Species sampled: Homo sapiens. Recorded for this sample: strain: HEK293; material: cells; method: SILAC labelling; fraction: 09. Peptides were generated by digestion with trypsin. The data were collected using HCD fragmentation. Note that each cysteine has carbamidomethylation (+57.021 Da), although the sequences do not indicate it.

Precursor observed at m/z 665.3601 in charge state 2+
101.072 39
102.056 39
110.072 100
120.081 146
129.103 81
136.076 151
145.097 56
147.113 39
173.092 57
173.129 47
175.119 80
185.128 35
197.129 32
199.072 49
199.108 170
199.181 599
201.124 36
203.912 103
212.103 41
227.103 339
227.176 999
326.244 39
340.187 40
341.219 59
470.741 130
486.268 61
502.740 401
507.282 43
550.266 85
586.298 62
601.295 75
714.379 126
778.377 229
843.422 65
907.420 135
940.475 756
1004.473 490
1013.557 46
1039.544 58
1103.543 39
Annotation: 227.176 = b2 | 940.475 = y8-64 | 199.181 = a2 | 1004.473 = y8 | 502.740 = y8(2+) | 227.103 = internal PE | 778.377 = y6 | 199.108 = internal PE-28 | 907.420 = y7 | 470.741 = y8-64(2+) | 714.379 = y6-64 | 550.266 = y4 | 175.119 = y1 | 601.295 = y5-64 | 843.422 = y7-64 | 486.268 = y4-64 | 1039.544 = y9-64 | 340.187 = internal PEI | 102.056 = imm. E | 1103.543 = y9 | 326.244 = b3 | 197.129 = internal VP
Putative peptide: LLVPEIDEVM(ox)R
P(correct): 99%
Not ruled out: none
Modifications: oxidation on M10
Monoisotopic mass: 1328.7010 Da
Species: Homo sapiens
Precursor neutral mass: 1328.706 Da